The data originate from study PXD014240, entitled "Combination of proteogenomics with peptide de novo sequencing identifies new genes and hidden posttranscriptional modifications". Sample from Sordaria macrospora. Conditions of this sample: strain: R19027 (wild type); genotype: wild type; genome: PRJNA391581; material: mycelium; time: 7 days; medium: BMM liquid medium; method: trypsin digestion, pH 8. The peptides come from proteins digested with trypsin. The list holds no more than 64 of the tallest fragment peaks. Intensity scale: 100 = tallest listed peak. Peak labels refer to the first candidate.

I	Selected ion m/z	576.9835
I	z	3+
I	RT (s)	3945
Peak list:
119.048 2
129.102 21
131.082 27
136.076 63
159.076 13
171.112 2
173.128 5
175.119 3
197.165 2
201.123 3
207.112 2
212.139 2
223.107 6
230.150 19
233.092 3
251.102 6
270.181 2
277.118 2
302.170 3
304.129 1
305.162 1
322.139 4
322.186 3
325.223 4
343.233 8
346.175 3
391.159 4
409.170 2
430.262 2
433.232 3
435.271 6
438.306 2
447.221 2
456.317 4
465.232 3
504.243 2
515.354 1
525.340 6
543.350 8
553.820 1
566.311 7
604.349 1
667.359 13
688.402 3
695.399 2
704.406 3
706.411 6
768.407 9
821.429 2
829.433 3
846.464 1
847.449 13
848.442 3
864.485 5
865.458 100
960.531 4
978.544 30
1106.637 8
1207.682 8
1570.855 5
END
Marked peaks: a2 131.082 | immonium Y 136.076 | b2 159.076 | internal SI-CO 173.128 | y1 175.119 | internal SI 201.123 | internal TK-H2O 212.139 | internal YS-CO 223.107 | internal TK 230.150 | internal YS-H2O 233.092 | internal YS 251.102 | internal SIT 302.170 | b3-H2O 304.129 | y2-NH3 305.162 | b3 322.139 | y2 322.186 | internal ITK-H2O 325.223 | internal ITK 343.233 | b4-H2O 391.159 | b4 409.170 | internal SITK 430.262 | y7 2+ 433.232 | y3 435.271 | internal ITKL 456.317 | internal YSIT 465.232 | b5-H2O 504.243 | y9 2+ 553.820 | y4 566.311 | y10 2+ 604.349 | y5 667.359 | y12-H2O 2+ 695.399 | y12 2+ 704.406 | y6 768.407 | b8-H2O 846.464 | b8-NH3 847.449 | b8 864.485 | y7 865.458 | y8-H2O 960.531 | y8 978.544 | y9 1106.637 | y10 1207.682 | y13 1570.855
Possible identities:
* SAYSITKLPTTMLFR | 0.99
Mods: none
Formula: C79H129N19O22S
Error: +0.4 ppm
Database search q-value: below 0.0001
Species: Sordaria macrospora
Observed mass: 1727.929 Da
Order taken from the database: S1-A2